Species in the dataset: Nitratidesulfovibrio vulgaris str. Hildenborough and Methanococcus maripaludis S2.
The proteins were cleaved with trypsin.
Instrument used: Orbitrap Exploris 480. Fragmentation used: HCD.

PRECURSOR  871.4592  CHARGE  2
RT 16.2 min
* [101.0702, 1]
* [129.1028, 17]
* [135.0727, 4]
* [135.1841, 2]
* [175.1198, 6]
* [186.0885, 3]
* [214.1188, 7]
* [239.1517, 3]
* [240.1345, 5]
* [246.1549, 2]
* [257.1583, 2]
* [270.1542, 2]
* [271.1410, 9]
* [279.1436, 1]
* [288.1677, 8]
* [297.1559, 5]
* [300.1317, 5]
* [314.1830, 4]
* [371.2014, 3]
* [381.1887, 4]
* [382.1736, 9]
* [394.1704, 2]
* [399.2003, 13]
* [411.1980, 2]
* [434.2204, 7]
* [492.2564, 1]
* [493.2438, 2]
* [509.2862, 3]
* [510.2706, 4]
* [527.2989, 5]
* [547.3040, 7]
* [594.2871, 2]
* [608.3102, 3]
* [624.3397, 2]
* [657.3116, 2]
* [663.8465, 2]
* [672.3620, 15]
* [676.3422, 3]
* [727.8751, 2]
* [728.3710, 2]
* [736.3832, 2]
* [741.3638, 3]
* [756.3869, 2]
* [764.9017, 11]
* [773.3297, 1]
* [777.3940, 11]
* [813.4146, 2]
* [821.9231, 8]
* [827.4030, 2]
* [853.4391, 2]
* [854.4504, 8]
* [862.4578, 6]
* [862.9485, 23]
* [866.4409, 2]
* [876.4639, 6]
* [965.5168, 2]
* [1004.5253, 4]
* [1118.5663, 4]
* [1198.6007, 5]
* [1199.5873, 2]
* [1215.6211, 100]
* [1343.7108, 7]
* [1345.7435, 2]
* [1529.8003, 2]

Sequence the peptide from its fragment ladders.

The precursor at m/z 871.4592 with charge 2+ has a neutral mass of 1740.904 Da.

y ions: C-terminus first, starting mass water plus a proton (19.018):
y1 175.1198: +156.1020 = R
y2 246.1549: +71.0351 = A
y4 434.2204: +188.0655 = a gap that fits G + M, or S + T (order open)
y5 547.3040: +113.0836 = L/I
y6 676.3422: +129.0382 = E
y7 777.3940: +101.0518 = T
y8 876.4639: +99.0699 = V
y9 1004.5253: +128.0614 = Q
y10 1118.5663: +114.0410 = N
y11 1215.6211: +97.0548 = P
y12 1343.7108: +128.0897 = K
Beyond the last y ion, up to the whole peptide (MH+): 398.20 = an open gap

The b series is read from the N-terminus and starts from a proton (1.007):
b2 214.1188: +213.1115 = a gap that fits G + R, or N + V (order open)
b3 271.1410: +57.0222 = G
b4 399.2003: +128.0593 = Q
b5 527.2989: +128.0986 = K
b ion 866.4409: +339.1420 = an open gap
b ion 965.5168: +99.0759 = V

Combined: {213.1115}GQKPNQVTEL{188.0655}AR. These steps give only the mass of each gap. Each L may be isoleucine.

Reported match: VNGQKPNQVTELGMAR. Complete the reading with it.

The gap of 213.1115 is VN, calculated 213.111.
The gap of 188.0655 is GM, calculated 188.062.
The peptide's calculated mass is 1740.894 Da.

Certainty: very high
Peak labels:
m/z 1215.6211: y11
m/z 862.9485: prec-NH3++
m/z 672.3620: y12++
m/z 399.2003: b4
m/z 764.9017: y14++
m/z 777.3940: y7
m/z 382.1736: b4-NH3
m/z 271.1410: b3
m/z 821.9231: y15++
m/z 1343.7108: y12
m/z 434.2204: y4
m/z 214.1188: b2
m/z 547.3040: y5
m/z 876.4639: y8
m/z 862.4578: prec-H2O++
m/z 175.1198: y1
m/z 300.1317: int. NGQ
m/z 527.2989: b5
m/z 1198.6007: y11-NH3
m/z 381.1887: b4-H2O
m/z 1118.5663: y10
m/z 314.1830: int. GQK
m/z 510.2706: b5-NH3
m/z 1004.5253: y9
m/z 509.2862: b5-H2O
m/z 186.0885: int. GQ
m/z 608.3102: y11++
m/z 676.3422: y6
m/z 813.4146: y15-NH3++
m/z 728.3710: y13-NH3++ iso1
m/z 663.8465: y12-NH3++
m/z 756.3869: y14-NH3++
m/z 727.8751: y13-NH3++
m/z 866.4409: b8
m/z 965.5168: b9
m/z 246.1549: y2
m/z 736.3832: y13++
m/z 101.0702: immonium Q